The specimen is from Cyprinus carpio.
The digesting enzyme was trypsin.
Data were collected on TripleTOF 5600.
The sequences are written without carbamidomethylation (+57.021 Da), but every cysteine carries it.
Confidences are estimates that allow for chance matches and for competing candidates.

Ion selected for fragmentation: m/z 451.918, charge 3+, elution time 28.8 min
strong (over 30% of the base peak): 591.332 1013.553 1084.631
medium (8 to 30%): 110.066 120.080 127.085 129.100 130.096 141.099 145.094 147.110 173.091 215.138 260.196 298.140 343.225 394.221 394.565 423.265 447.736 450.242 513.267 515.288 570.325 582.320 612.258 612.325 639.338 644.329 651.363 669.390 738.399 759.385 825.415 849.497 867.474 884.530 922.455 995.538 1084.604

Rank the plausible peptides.
ATPAESKVFYLK
Reliability: 99%

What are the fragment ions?
147.110 y1, 260.196 y2, 423.265 y3, 570.325 y4, 669.390 y5, 884.530 y7, 1013.553 y8, 1084.604 y9, 591.332 y10++, 173.091 b2, 995.538 y8-H2O, 582.320 y10-H2O++, 145.094 a2, 298.140 internal PAE, 513.267 internal PAESK, 120.080 immonium F

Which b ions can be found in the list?
b2.

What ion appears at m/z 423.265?
At m/z 423.265: y3, corresponding to the last 3 residues (YLK), charge 1+.

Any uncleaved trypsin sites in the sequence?
Missed cleavage count: 1; located after K7.

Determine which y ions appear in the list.
y1, y2, y3, y4, y5, y7, y8, y9 and y10.